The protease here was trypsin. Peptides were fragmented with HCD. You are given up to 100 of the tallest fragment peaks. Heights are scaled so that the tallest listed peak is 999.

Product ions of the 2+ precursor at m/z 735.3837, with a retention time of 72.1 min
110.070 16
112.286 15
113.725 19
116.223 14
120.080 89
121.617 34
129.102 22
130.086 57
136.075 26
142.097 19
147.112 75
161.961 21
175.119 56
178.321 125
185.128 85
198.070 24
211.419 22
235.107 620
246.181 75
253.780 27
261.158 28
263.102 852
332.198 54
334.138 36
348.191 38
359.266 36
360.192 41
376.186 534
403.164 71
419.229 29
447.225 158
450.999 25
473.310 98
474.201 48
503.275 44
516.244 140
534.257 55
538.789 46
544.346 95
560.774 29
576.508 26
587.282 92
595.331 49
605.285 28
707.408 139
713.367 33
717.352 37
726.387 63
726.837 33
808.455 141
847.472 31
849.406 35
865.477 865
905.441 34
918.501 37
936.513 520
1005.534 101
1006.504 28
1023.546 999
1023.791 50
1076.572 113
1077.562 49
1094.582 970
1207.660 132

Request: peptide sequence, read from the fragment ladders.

Taking the precursor at m/z 735.3837 with its charge of 2+, we get a neutral mass of 1468.753 Da.

y ions: C-terminus first, starting mass water plus a proton (19.018):
y1 147.112: +128.094 = K
y2 246.181: +99.069 = V
y3 359.266: +113.085 = L/I
y4 473.310: +114.044 = N
y5 544.346: +71.036 = A
y6 707.408: +163.062 = Y
y7 808.455: +101.047 = T
y8 865.477: +57.022 = G
y9 936.513: +71.036 = A
y10 1023.546: +87.033 = S
y11 1094.582: +71.036 = A
y12 1207.660: +113.078 = L/I
Mass difference, last y ion to MH+: 262.10 = possibly D + F, or M + M

Beginning at a proton (1.007), read the b ions from the N-terminus:
b2 263.102: +262.095 = possibly D + F, or M + M
b3 376.186: +113.084 = L/I
b4 447.225: +71.039 = A
b5 534.257: +87.032 = S

So far the sequence reads <gap 262.095>LASAGTYANLVK, with masses in place of the unread parts. Leu and Ile weigh the same, so both are written L.

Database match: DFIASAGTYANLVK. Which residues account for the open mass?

Gap 262.095 -> DF (262.095)
Total: 1468.756 Da calculated, 1468.753 Da from the precursor.

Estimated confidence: 99%
Assigned peaks: 120.080 [imm(F)], 129.102 [y1-H2O], 130.086 [y1-NH3], 136.075 [imm(Y)], 147.112 [y1], 185.128 [int IA], 235.107 [a2], 246.181 [y2], 261.158 [int FI], 263.102 [b2], 332.198 [int FIA], 348.191 [a3], 359.266 [y3], 376.186 [b3], 419.229 [a4], 447.225 [b4], 473.310 [y4], 503.275 [y10-H2O^2], 516.244 [b5-H2O], 534.257 [b5], 538.789 [y11-H2O^2], 544.346 [y5], 587.282 [b6-H2O], 595.331 [y12-H2O^2], 707.408 [y6], 808.455 [y7], 847.472 [y8-H2O], 865.477 [y8], 918.501 [y9-H2O], 936.513 [y9], 1005.534 [y10-H2O], 1023.546 [y10], 1076.572 [y11-H2O], 1077.562 [y11-NH3], 1094.582 [y11], 1207.660 [y12]